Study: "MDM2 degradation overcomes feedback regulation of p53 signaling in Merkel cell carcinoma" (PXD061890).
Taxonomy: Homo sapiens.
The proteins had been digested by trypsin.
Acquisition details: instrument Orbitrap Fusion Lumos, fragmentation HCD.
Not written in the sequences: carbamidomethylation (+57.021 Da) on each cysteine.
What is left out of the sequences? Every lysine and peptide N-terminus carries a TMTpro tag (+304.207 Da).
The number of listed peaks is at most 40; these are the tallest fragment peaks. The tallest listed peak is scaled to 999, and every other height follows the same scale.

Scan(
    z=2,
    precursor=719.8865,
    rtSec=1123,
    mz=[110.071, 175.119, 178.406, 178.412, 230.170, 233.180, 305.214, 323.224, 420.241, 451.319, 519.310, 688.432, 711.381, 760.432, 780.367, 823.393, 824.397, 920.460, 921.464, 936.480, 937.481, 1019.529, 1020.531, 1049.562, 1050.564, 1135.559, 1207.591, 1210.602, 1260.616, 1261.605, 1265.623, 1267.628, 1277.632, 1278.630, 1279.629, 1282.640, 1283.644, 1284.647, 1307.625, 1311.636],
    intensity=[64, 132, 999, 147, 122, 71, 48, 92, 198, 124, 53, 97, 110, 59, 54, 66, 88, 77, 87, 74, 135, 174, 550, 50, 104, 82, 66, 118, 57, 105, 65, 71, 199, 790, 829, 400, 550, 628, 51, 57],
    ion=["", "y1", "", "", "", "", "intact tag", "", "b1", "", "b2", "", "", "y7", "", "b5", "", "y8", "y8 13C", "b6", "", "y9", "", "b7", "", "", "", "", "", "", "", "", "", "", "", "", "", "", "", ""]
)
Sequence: DVCGSLLQSR - 90%
PTMs: only the fixed ones | Monoisotopic mass: 1437.7571 Da | Precursor mass error: +1.0 ppm | Intensity explained: 13% | Bonds covered: 7 of 9 | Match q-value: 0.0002 | Protein match: F-box only protein 30 (FBXO30, Q8TB52) | Location: 645-654